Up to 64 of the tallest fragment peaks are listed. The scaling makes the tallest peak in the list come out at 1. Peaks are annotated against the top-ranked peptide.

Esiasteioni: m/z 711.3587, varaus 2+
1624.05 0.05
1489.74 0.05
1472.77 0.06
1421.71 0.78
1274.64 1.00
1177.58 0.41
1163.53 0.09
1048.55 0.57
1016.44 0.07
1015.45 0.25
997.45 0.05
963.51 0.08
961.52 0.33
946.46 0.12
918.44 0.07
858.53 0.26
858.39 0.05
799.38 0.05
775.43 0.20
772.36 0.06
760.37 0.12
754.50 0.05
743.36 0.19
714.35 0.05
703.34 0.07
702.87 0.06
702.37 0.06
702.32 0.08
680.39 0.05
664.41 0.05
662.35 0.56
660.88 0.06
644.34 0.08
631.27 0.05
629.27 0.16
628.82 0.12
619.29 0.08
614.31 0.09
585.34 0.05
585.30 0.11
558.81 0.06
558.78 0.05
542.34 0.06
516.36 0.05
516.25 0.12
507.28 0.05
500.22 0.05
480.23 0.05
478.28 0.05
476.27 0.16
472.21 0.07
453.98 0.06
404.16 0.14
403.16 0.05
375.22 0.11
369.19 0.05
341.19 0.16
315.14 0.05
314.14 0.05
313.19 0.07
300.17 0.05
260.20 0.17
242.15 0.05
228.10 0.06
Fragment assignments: y2 +IK = 260.20; y3 +D = 375.22; y4 +T = 476.27; y5 +W = 662.35; y6 +L = 775.43; y7 +W = 961.52; y8 +S = 1048.55; y9 +E = 1177.58; y10 +P = 1274.64; b6 = 760.37; b7 +W = 946.46; y5-H2O = 644.34; y10-H2O^2+ = 628.82; b5-H2O = 629.27; precursor = 1421.71; int WL = 300.17; int ESW = 403.16; int ESWL = 516.25; int PESWLW = 799.38
First choice: FPESWLWTDIK
Match confidence: high
Alternatives: -
Modified residues: none | Monoisotopic mass: 1420.7027 Da | Intensity explained: 60% | Bonds covered: 9 of 10 | Precursor neutral mass: 1420.703 Da | Residues whose order the peaks leave open: I10-K11

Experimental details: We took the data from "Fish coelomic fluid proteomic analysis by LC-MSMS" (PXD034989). For digestion, trypsin was used. Spectrometer: timsTOF Pro.